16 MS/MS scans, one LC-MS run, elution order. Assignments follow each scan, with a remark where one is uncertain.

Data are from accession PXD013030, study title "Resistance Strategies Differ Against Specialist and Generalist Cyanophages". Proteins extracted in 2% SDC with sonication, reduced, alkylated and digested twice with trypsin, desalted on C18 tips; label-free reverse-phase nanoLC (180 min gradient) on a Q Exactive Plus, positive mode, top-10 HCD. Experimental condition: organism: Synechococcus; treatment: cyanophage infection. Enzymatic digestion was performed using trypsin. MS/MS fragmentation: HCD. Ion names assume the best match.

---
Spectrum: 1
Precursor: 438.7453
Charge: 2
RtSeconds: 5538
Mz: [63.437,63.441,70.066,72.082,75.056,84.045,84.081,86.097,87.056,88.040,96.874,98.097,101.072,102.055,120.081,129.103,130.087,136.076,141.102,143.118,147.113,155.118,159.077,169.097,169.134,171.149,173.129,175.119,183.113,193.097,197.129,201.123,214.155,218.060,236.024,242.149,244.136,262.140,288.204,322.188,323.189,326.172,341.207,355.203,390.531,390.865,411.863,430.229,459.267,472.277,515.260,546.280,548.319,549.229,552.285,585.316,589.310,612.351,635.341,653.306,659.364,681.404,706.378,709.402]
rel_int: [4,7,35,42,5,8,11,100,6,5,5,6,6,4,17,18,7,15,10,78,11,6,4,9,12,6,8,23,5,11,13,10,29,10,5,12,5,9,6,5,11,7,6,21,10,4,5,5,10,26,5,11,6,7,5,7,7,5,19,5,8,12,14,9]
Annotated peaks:
  147.11 y1
  262.14 y2
  472.28 y4
  635.34 y5
  706.38 y6
  242.15 b2
  129.10 y1-H2O
  130.09 y1-NH3
  143.12 a1
  214.16 a2
  430.23 prec-NH3++
  326.17 PID internal
  70.07 immonium P
  84.08 immonium K-NH3
  86.10 immonium L/I
  88.04 immonium D
  136.08 immonium Y
Peptide candidates: {"(cam)-LAYPIDK": "fairly confident"}
Share of listed intensity explained: 49%
Bond coverage: 5 of 6
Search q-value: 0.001

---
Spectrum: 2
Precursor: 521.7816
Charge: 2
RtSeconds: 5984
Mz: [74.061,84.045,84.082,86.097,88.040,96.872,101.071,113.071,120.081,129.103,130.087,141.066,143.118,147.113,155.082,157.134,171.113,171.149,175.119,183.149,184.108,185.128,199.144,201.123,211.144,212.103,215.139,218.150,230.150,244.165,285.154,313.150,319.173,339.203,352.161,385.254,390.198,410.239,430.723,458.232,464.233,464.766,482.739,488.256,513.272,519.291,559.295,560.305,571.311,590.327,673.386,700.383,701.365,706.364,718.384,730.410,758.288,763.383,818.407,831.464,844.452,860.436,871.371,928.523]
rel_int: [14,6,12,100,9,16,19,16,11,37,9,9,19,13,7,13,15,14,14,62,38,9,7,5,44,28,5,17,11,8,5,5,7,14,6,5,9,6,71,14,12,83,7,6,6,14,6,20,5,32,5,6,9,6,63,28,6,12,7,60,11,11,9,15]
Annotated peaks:
  147.11 y1
  218.15 y2
  390.20 y4
  560.31 y6
  673.39 y7
  730.41 y8
  831.46 y9
  141.07 b1
  212.10 b2
  313.15 b3
  129.10 y1-H2O
  130.09 y1-NH3
  201.12 y2-NH3
  352.16 b4-H2O
  113.07 a1
  184.11 a2
  285.15 a3
  513.27 prec-NH3++
  74.06 immonium T
  84.08 immonium K-NH3
  86.10 immonium L/I
  88.04 immonium D
Peptide candidates: {"(+26)-NATGLGLGDAK": "fairly confident"}
Share of listed intensity explained: 39%
Bond coverage: 8 of 10
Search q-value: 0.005

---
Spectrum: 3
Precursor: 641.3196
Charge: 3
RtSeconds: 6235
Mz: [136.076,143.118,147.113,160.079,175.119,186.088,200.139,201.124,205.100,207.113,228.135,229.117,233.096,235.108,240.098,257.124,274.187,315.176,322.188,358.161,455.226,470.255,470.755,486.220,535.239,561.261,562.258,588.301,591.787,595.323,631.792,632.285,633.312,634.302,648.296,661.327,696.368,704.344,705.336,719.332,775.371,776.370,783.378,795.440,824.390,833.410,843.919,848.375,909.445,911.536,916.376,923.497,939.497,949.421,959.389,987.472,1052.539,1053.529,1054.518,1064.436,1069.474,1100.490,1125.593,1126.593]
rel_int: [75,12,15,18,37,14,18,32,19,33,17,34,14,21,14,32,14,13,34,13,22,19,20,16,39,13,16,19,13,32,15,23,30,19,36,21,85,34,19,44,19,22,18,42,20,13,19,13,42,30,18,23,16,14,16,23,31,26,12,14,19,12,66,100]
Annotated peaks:
  175.12 y1
  561.26 y4
  648.30 y5
  719.33 y6
  848.38 y7
  949.42 y8
  783.38 y13++
  257.12 b3
  240.10 b3-NH3
Peptide candidates: {"AGQVLM(ox)KLDTEASEEQR isolated at M+1": "confident"}
Share of listed intensity explained: 13%
Bond coverage: 8 of 16
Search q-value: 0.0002

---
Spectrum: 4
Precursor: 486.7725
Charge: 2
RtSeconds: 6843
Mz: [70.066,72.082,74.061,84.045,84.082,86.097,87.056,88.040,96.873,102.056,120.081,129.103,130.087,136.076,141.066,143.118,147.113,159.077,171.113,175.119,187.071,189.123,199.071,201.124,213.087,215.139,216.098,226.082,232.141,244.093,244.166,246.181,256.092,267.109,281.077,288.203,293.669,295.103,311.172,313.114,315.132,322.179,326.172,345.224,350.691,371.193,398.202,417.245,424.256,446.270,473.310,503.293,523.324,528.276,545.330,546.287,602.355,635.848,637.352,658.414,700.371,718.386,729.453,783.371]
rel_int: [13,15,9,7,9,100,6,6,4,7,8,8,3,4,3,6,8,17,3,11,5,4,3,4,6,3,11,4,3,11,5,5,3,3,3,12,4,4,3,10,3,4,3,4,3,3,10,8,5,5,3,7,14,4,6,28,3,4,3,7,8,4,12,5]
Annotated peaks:
  147.11 y1
  246.18 y2
  545.33 y5
  658.41 y6
  729.45 y7
  244.09 b2
  315.13 b3
  129.10 y1-H2O
  130.09 y1-NH3
  226.08 b2-H2O
  87.06 a1
  216.10 a2
  371.19 ALN(deam)A internal
  72.08 immonium V
  84.05 immonium E-H2O
  84.08 immonium K-NH3
  86.10 immonium L/I
  102.06 immonium E
Peptide candidates: {"NEALN(deam)AIVK": "leaning"}

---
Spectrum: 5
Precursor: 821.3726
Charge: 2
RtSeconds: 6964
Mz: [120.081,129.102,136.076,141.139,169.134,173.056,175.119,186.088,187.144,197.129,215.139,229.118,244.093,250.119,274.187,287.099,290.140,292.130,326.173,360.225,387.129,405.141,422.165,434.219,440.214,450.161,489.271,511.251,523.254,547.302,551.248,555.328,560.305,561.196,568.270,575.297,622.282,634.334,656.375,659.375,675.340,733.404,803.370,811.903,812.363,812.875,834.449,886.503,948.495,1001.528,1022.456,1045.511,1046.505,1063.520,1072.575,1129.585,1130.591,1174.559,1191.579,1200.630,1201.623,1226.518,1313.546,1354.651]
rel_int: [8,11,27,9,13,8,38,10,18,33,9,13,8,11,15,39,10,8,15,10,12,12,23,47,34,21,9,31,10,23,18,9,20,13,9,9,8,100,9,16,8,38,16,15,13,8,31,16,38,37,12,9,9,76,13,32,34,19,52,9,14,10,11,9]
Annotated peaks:
  175.12 y1
  1022.46 y9
  1226.52 y11
  1313.55 y12
  229.12 b2
Peptide candidates: {"LDVSGM(ox)SGNTMEIDR isolated at M+1": "leaning"}

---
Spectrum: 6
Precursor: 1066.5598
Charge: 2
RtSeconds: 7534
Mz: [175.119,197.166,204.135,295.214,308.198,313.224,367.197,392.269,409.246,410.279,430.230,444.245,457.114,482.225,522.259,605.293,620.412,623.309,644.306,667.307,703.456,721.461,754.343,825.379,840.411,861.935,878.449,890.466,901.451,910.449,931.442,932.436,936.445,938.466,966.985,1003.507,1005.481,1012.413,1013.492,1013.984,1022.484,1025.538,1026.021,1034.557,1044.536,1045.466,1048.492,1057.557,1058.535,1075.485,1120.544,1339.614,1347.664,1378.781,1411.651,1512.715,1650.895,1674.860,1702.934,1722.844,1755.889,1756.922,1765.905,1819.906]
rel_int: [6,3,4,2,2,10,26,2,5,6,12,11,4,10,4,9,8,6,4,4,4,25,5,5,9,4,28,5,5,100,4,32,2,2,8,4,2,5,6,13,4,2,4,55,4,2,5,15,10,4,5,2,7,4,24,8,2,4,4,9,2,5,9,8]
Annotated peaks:
  367.20 y3
  482.23 y4
  667.31 y7
  754.34 y8
  825.38 y9
  938.47 y10
  1411.65 y15
  1512.72 y16
  1722.84 y18
  861.94 y18++
  1819.91 y19
  910.45 y19++
  966.99 y20++
  313.22 b3
  410.28 b4
  620.41 b6
  721.46 b7
  1378.78 b14
  1650.90 b18
  1765.91 b19
  1048.49 y12-H2O
  1347.66 y15-CH4SO
  1755.89 y19-CH4SO
  878.45 y19-CH4SO++
  901.45 y19-H2O++
  295.21 b3-H2O
  392.27 b4-H2O
  703.46 b7-H2O
  1034.56 prec-CH4SO++
  1057.56 prec-H2O++
  308.20 LPP internal
  409.25 PPLT internal
Peptide candidates: {"KALPPLTPM(ox)TGALASGGAN(deam)GYK": "confident"}
Share of listed intensity explained: 68%
Bond coverage: 11 of 21
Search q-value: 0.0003

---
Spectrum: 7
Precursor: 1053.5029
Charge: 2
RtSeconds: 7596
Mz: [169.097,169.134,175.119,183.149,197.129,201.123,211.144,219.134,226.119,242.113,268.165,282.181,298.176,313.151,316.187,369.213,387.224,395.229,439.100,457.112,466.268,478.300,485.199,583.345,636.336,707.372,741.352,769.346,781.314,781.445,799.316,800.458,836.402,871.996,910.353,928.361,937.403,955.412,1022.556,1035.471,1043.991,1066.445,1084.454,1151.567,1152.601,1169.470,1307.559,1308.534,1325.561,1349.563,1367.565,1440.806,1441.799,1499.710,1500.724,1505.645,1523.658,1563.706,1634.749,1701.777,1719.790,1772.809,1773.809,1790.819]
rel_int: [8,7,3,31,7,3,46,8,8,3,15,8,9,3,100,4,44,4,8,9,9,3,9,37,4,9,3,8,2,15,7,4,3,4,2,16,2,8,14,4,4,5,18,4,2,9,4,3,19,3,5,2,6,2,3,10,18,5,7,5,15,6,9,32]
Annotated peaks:
  219.13 y2
  316.19 y3
  387.22 y4
  583.35 y6
  781.45 y8
  1022.56 y10
  769.35 b9
  955.41 b11
  1084.45 b12
  1325.56 b14
  1523.66 b16
  1719.79 b18
  1790.82 b19
  201.12 y2-H2O
  298.18 y3-H2O
  369.21 y4-H2O
  1563.71 y16-NH3
  937.40 b11-H2O
  1066.45 b12-H2O
  1307.56 b14-H2O
  1308.53 b14-NH3
  1505.65 b16-H2O
  1701.78 b18-H2O
  1772.81 b19-H2O
  1773.81 b19-NH3
  741.35 a9
  169.10 AP internal
  169.13 VP-CO internal
  183.15 PL-CO internal
  197.13 VP internal
  211.14 PL internal
  226.12 PQ internal
  242.11 P(ox)Q internal
  268.17 PVA internal
  282.18 APL internal
  313.15 PQS internal
  395.23 PTPV internal
  466.27 PTPVA internal
  478.30 PVAPL internal
  485.20 PQSGD internal
  636.34 P(ox)QPTPV internal
Peptide candidates: {"GVPQSGDGAGEEP(ox)QPTPVAPLS": "tentative"}

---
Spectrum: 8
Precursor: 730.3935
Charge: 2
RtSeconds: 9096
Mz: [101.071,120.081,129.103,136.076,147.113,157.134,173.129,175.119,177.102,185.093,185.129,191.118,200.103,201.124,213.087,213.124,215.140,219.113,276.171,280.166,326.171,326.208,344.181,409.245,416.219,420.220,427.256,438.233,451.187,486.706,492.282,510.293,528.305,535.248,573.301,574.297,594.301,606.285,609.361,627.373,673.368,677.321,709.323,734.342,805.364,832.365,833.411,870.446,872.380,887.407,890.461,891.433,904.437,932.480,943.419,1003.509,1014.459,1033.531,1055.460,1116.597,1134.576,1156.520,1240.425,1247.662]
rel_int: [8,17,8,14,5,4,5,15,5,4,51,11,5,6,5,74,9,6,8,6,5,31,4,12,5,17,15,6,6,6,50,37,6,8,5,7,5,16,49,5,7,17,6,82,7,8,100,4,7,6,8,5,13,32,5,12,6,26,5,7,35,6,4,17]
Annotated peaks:
  175.12 y1
  420.22 y4
  535.25 y5
  606.29 y6
  677.32 y7
  734.34 y8
  833.41 y9
  932.48 y10
  1033.53 y11
  1134.58 y12
  1247.66 y13
  213.12 b2
  326.21 b3
  427.26 b4
  528.31 b5
  627.37 b6
  409.25 b4-H2O
  510.29 b5-H2O
  609.36 b6-H2O
  185.13 a2
  173.13 TV-CO internal
  200.10 GAA internal
  201.12 TV internal
  215.14 IT internal
Peptide candidates: {"(+26)-SVITTVVGAADSASR": "fairly confident"}
Share of listed intensity explained: 68%
Bond coverage: 11 of 14
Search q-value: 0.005

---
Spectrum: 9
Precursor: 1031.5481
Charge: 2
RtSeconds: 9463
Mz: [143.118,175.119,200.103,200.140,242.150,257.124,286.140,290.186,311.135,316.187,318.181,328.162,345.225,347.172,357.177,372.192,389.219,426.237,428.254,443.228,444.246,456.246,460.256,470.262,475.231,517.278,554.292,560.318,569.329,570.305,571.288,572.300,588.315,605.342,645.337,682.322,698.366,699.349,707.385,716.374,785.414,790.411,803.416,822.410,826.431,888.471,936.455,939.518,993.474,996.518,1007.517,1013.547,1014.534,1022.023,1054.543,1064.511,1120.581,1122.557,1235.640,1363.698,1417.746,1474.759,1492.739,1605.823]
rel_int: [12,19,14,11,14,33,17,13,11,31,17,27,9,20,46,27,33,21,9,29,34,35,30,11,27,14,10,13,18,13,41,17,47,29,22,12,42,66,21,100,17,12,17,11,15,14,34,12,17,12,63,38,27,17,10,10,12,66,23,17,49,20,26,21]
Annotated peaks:
  175.12 y1
  560.32 y6
  707.39 y7
  822.41 y8
  1122.56 y11
  1235.64 y12
  1363.70 y13
  1492.74 y14
  1605.82 y15
  803.42 y15++
  888.47 y17++
  286.14 b3
  357.18 b4
  456.25 b5
  569.33 b6
  826.43 b8
  939.52 b9
  1054.54 b10
  143.12 a2
  428.25 a5
  1022.02 prec-H2O++
  470.26 VIEQ internal
Peptide candidates: {"VADAVIEQLN(deam)GKDFGGSALR isolated at M+1": "fairly confident"}
Share of listed intensity explained: 29%
Bond coverage: 12 of 19

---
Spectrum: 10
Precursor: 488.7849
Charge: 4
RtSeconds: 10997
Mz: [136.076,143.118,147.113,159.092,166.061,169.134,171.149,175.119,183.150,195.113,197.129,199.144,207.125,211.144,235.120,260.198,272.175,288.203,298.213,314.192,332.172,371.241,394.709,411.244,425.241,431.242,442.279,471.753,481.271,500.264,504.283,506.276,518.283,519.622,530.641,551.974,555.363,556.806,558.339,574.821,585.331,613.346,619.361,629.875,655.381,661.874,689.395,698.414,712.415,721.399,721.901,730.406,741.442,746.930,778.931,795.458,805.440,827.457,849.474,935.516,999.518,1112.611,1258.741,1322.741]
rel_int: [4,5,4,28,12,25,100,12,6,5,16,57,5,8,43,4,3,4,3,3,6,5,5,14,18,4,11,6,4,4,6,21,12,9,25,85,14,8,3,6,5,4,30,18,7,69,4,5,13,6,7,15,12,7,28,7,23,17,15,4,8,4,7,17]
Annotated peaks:
  175.12 y1
  288.20 y2
  506.28 y4
  619.36 y5
  805.44 y6
  471.75 y7++
  999.52 y8
  500.26 y8++
  1112.61 y9
  556.81 y9++
  613.35 y10++
  1322.74 y11
  661.87 y11++
  730.41 y12++
  778.93 y13++
  519.62 y13+++
  827.46 y14++
  551.97 y14+++
  199.14 b2
  298.21 b3
  371.24 y3-CH4SO
  442.28 y4-CH4SO
  555.36 y5-CH4SO
  741.44 y6-CH4SO
  394.71 y6-NH3++
  935.52 y8-CH4SO
  1258.74 y11-CH4SO
  629.88 y11-CH4SO++
  746.93 y13-CH4SO++
  795.46 y14-CH4SO++
  171.15 a2
  169.13 VP-CO internal
  183.15 PL-CO internal
  195.11 PP internal
  197.13 VP internal
  207.13 PH-CO internal
  211.14 PL internal
  235.12 PH internal
  332.17 PPH internal
  431.24 VPPH internal
  558.34 PHPLI internal
  159.09 immonium W
Peptide candidates: {"VVVPPHPLIGHWLAM(ox)LR isolated at M+1": "confident"}
Share of listed intensity explained: 81%
Bond coverage: 14 of 16
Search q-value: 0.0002

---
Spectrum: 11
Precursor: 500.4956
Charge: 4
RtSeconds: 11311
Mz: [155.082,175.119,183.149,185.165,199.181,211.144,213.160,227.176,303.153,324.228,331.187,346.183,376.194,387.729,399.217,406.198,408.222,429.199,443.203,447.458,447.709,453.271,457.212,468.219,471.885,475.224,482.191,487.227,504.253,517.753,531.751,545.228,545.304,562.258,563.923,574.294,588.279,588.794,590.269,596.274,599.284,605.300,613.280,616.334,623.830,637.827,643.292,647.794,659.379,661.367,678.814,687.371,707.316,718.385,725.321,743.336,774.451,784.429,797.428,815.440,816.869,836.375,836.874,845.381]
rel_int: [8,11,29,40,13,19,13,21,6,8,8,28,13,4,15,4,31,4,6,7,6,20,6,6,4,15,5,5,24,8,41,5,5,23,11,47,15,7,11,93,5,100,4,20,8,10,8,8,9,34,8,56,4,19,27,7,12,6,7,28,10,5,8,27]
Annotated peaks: none
Peptide candidates: unidentified

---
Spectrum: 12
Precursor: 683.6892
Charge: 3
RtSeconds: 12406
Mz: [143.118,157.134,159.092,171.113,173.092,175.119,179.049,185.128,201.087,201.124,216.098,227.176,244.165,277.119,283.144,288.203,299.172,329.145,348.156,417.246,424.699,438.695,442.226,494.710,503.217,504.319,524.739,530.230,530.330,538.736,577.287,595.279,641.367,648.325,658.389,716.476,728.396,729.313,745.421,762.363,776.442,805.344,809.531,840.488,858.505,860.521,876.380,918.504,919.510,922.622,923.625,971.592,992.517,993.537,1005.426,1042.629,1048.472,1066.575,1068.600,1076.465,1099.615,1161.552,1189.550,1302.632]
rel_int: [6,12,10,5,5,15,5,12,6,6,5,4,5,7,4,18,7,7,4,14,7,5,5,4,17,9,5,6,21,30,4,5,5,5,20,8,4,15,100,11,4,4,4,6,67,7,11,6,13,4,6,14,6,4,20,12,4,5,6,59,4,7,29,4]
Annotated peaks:
  175.12 y1
  288.20 y2
  417.25 y3
  530.33 y4
  658.39 y5
  745.42 y6
  858.51 y7
  971.59 y8
  1042.63 y9
  201.09 b2
  729.31 b6
  876.38 b7
  438.70 b7++
  1005.43 b8
  503.22 b8++
  1076.47 b9
  538.74 b9++
  1189.55 b10
  595.28 b10++
  1302.63 b11
  641.37 y5-NH3
  728.40 y6-NH3
  840.49 y7-H2O
  173.09 a2
  1048.47 a9
  1161.55 a10
  157.13 AI-CO internal
  185.13 AI internal
  201.12 LS internal
  216.10 SQ internal
  227.18 IL internal
  277.12 FE internal
  348.16 FEA internal
Peptide candidates: {"AEDREQFEAILSQLEIR isolated at M+2": "confident"}
Share of listed intensity explained: 75%
Bond coverage: 12 of 16
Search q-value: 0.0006

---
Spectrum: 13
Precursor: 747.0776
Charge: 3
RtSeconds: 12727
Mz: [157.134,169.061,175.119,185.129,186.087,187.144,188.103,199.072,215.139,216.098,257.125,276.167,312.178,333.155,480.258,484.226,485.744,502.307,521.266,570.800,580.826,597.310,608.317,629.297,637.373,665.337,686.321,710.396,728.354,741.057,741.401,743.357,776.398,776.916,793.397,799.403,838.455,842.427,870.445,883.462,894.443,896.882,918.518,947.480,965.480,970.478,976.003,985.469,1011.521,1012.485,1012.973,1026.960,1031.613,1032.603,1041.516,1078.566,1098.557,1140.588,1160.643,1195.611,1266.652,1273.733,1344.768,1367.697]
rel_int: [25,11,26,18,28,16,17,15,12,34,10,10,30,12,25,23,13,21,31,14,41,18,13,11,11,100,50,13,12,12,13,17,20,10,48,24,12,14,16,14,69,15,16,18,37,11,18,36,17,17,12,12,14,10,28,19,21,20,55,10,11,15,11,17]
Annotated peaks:
  175.12 y1
  276.17 y2
  480.26 y4
  608.32 y5
  665.34 y6
  793.40 y7
  894.44 y8
  965.48 y9
  1078.57 y10
  185.13 b2
  918.52 b8
  1160.64 b10
  580.83 b10++
  1273.73 b11
  637.37 b11++
  1344.77 b12
  157.13 a2
  741.06 prec-NH3+++
  186.09 QG internal
  257.13 QQ internal
  333.16 QGF internal
Peptide candidates: {"ALQQVLHQLELATQGQGFTR isolated at M+1": "confident"}
Share of listed intensity explained: 44%
Bond coverage: 11 of 19
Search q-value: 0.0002

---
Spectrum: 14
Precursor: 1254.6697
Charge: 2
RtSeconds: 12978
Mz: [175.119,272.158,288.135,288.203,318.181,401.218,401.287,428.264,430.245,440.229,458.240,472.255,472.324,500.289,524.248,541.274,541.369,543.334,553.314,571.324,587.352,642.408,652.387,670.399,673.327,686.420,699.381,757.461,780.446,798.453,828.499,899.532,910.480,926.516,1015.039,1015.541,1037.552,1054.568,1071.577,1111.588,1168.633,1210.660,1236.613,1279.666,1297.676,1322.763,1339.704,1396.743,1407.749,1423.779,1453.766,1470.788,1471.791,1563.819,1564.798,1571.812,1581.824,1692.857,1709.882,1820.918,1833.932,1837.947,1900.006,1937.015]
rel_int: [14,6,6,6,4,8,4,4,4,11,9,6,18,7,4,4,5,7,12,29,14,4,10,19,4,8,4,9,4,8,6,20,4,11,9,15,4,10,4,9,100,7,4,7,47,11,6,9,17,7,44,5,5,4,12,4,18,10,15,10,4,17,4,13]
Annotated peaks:
  175.12 y1
  288.20 y2
  401.29 y3
  472.32 y4
  587.35 y5
  686.42 y6
  757.46 y7
  828.50 y8
  899.53 y9
  1071.58 y11
  1168.63 y12
  1297.68 y13
  1396.74 y14
  1453.77 y15
  1581.82 y16
  1709.88 y17
  1837.95 y18
  1937.02 y19
  272.16 b3
  458.24 b4
  571.32 b5
  670.40 b6
  798.45 b7
  926.52 b8
  1054.57 b9
  1111.59 b10
  1210.66 b11
  1339.70 b12
  1279.67 y13-H2O
  1563.82 y16-H2O
  1564.80 y16-NH3
  1692.86 y17-NH3
  1820.92 y18-NH3
  440.23 b4-H2O
  553.31 b5-H2O
  652.39 b6-H2O
  780.45 b7-H2O
  430.25 a4
  543.33 a5
  288.14 TW internal
  401.22 TWL internal
  500.29 VTWL internal
Peptide candidates: {"AVTWLVQQQGVEPGDAAAVDALLR isolated at M+1": "confident"}
Share of listed intensity explained: 81%
Bond coverage: 20 of 23
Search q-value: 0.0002

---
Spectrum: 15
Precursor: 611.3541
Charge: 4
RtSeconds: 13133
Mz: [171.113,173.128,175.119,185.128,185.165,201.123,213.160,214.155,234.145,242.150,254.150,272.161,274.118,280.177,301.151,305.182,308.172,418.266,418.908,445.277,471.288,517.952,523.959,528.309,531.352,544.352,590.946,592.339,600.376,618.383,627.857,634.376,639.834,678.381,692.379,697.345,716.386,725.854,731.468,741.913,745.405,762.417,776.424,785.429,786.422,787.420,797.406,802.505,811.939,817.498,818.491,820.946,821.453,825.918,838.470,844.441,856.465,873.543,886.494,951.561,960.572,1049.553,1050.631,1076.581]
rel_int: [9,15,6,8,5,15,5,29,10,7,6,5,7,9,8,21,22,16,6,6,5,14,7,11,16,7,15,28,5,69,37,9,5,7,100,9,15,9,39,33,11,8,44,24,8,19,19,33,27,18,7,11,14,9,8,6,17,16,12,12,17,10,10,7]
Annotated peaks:
  234.15 y2
  305.18 y3
  418.27 y4
  531.35 y5
  618.38 y6
  731.47 y7
  802.51 y8
  873.54 y9
  960.57 y10
  308.17 b2
  634.38 b5
  471.29 b8++
  528.31 b9++
  592.34 b10++
  627.86 b11++
  418.91 b11+++
  692.38 b12++
  741.91 b13++
  785.43 b14++
  523.96 b14+++
  820.95 b15++
  856.47 b16++
  201.12 y4-NH3++
  600.38 y6-H2O
  776.42 b14-H2O++
  811.94 b15-H2O++
  280.18 a2
  171.11 LG internal
  185.13 AI internal
  254.15 AIS-H2O internal
  272.16 AIS internal
  821.45 b15++ isotope
Peptide candidates: {"H(cam)LLGRPPINQAEVSAAISLIASK": "tentative", "(cam)-HLLGRPPINQAEVSAAISLIASK": "doubtful"}
The doubt is over which residue is modified.

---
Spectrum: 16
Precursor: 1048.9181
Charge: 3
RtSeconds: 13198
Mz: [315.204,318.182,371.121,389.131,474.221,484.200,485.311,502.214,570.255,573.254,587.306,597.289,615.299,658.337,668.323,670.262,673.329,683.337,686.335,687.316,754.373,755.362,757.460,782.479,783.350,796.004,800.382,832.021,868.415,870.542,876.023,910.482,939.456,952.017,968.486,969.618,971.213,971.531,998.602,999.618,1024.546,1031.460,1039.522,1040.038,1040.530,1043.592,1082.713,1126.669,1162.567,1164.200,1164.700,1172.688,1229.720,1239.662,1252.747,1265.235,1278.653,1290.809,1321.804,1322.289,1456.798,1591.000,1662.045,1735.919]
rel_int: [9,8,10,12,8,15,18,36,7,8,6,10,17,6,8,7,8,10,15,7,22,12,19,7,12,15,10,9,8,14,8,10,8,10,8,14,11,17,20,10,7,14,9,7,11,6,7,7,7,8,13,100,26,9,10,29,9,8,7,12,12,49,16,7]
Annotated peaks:
  485.31 y4
  757.46 y7
  870.54 y8
  969.62 y9
  1082.71 y10
  1591.00 y15
  796.00 y15++
  1662.05 y16
  1172.69 y23++
  1229.72 y24++
  1265.24 y25++
  389.13 b4
  502.21 b5
  615.30 b6
  686.34 b7
  800.38 b8
  371.12 b4-H2O
  484.20 b5-H2O
  597.29 b6-H2O
  668.32 b7-H2O
  783.35 b8-NH3
  474.22 a5
  587.31 a6
  570.26 PGGETQ internal
Peptide candidates: {"DGSELIANPGGETQLAPGQLLIVLGSKPQLK isolated at M+1": "fairly confident"}
Share of listed intensity explained: 55%
Bond coverage: 12 of 30
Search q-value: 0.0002